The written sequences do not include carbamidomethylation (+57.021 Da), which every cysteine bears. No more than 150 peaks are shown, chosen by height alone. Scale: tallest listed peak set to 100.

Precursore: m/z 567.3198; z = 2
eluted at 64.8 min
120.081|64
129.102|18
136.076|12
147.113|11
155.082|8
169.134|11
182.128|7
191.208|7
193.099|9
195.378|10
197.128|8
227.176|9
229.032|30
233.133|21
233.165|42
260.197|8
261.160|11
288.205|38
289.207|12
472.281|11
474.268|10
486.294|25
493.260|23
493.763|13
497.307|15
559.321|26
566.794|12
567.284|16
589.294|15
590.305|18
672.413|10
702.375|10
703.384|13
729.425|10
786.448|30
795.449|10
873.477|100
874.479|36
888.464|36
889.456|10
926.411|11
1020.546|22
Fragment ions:
y2	288.205
y5	559.321
y7	729.425
y8	786.448
y9	873.477
y10	1020.546
b2	261.160
a2	233.165
immonium F	120.081
y2 iso1	289.207
y9 iso1	874.479
Matches:
1. IFSGGLSPSLR (prob. 0.99)
Chemical formula: C51H84N14O15 | Monoisotopic mass: 1132.6241 Da | Explained intensity: 48% | Cleavages seen: 6 of 10 | Protein match: TBC1 domain family member 17 (TBC1D17, Q9HA65) | Location: 306-316 | Protein's organism: Homo sapiens | Neutral mass: 1132.625 Da

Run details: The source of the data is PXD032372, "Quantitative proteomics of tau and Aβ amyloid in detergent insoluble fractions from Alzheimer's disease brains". The sample originates from Homo sapiens. Recorded for this sample: material: frontal cortex; clinical group: Alzheimer's disease. Digested with trypsin. The instrument in this experiment was Orbitrap Eclipse; ions were fragmented by HCD.